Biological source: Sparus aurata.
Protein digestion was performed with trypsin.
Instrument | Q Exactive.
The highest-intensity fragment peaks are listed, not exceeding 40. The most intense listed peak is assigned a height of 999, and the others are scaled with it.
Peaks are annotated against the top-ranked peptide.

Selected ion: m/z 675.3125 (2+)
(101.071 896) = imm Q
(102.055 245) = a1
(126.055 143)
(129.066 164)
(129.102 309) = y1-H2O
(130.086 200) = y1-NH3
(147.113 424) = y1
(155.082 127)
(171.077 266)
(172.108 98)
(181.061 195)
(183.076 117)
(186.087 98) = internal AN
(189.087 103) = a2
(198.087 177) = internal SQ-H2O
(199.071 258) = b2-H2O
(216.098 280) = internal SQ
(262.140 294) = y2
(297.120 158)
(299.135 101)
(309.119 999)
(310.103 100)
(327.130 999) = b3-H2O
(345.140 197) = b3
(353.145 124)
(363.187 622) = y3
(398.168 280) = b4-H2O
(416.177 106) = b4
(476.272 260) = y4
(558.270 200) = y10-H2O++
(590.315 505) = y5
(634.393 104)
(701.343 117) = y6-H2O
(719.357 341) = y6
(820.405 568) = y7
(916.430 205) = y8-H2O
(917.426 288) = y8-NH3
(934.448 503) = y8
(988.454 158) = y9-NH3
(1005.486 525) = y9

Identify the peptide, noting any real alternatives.
#1 ESQANTENLTDK (almost certain, 99%)

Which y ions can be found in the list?
y1, y2, y3, y4, y5, y6, y7, y8 and y9.

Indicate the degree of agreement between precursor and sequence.
Taking 675.3126 as the calculated m/z, the error equals -0.2 ppm.

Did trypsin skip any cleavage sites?
There are none.

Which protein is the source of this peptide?
N-alpha-acetyltransferase 15, NatA auxiliary subunit a (NAA15, A0A671VBG6), residues 601 to 612.